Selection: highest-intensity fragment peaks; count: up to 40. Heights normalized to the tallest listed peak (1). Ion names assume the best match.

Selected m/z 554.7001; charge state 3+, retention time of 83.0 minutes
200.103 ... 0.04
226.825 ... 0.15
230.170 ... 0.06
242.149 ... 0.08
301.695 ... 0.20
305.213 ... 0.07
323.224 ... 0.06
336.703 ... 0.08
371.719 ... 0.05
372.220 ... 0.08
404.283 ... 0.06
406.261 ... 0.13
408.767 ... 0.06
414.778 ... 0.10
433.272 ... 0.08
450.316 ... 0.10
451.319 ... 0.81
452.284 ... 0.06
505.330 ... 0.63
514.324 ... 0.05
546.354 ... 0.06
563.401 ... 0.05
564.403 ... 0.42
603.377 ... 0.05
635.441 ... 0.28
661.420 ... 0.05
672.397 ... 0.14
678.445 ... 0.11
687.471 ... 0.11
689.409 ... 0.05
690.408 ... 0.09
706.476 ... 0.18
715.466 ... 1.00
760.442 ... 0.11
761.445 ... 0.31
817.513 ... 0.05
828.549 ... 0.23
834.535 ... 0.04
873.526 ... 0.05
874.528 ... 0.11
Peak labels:
internal-QA	200.103
internal-IQ	242.149
tag ion	305.213
b(1)	406.261
y(1)	451.319
internal-PLIQ	452.284
b(2)	505.330
y(2)	564.403
y(3)	635.441
a(4)	687.471
y(4)	706.476
b(4)	715.466
y(5)-NH3	817.513
b(5)	828.549
y(5)	834.535
Best match: [TMTpro]-TVPLIQAALK[TMTpro]
Posterior probability: 0.99
Mods: a TMTpro tag on the N-terminus and a TMTpro tag on K10; Calculated mass: 1661.0737 Da; Cleavages seen: 8 of 9; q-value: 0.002; Neutral mass: 1661.078 Da; Residues whose order the peaks leave open: P3-L4

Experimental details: Digestion was done with trypsin. Measured on Orbitrap Fusion Lumos.